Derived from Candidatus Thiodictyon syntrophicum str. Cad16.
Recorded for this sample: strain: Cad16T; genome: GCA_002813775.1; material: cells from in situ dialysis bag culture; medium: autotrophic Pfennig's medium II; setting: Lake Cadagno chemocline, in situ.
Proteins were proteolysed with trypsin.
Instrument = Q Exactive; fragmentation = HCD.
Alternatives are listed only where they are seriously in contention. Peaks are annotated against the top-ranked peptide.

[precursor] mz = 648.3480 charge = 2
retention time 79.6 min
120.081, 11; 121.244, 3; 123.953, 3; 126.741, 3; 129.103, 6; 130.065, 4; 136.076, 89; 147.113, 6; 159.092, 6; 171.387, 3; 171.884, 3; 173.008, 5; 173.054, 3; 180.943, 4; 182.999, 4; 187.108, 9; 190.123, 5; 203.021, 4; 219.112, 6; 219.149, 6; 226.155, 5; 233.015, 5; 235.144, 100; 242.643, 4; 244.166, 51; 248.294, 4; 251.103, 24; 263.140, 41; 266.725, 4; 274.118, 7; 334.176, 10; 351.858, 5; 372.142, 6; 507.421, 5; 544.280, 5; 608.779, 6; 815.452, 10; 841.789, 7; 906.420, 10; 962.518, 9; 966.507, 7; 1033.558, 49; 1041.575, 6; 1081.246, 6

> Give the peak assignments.
147.113  y1 +K
244.166  y2 +P
815.452  y7
962.518  y8 +F
1033.558  y9 +A
263.140  b2 +YV
334.176  b3 +A
129.103  y1-H2O
226.155  y2-H2O
235.144  a2
219.112  AF internal
120.081  immonium F
136.076  immonium Y

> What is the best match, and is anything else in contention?
- YVAFETLLDPK | 99%

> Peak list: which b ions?
b2 and b3.